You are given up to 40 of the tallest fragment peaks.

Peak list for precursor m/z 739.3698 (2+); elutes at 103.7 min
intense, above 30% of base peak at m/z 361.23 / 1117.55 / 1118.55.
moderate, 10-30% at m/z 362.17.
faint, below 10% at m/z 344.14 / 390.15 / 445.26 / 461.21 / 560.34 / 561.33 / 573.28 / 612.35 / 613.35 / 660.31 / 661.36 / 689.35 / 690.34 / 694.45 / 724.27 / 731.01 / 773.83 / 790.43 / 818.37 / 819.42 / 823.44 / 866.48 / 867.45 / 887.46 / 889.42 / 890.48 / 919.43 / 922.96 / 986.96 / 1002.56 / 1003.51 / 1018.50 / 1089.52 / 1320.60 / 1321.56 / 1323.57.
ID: (+229.16)-C(+57.02)AVEEALDWR
P(correct): 0.99
Modified residues: a TMT 6/10/11-plex tag on the N-terminus and carbamidomethylation on C1
Molecular formula: C61[13C]4H101N16[15N]O20S
Cleavages seen: 8 of 9
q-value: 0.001
From protein: E3 ubiquitin-protein ligase RNF213 (RNF213, Q63HN8)
Residues: 1134-1143
Neutral mass: 1476.725 Da
Residues the ladder does not order: W9-R10
Interpreted peaks:
- 361.23: y2+
- 660.31: y5+
- 390.15: b1+
- 461.21: b2+
- 560.34: b3+
- 689.35: b4+
- 818.37: b5+
- 889.42: b6+
- 1002.56: b7+
- 1117.55: b8+
- 344.14: y2-NH3+
- 661.36: a4+
- 790.43: a5+
- 1089.52: a8+

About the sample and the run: In terms of species, the sample is from Homo sapiens. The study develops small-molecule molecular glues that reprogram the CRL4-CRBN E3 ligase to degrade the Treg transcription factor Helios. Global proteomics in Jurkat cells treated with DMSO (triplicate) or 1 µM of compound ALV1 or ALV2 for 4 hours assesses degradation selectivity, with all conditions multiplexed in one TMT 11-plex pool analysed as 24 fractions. Sample details: run type: fraction series; strain: Jurkat; material: cells; health: T-cell acute lymphoblastic leukemia cell line; time: 4 hours; tmt channels: vehicle (DMSO) x3, ALV1 1 µM, ALV2 1 µM; fraction: 3. Proteolysis was carried out with trypsin. Tandem mass spectra were obtained on Orbitrap Fusion Lumos by means of CID fragmentation. The fragment scans are low resolution (about ±0.5 m/z).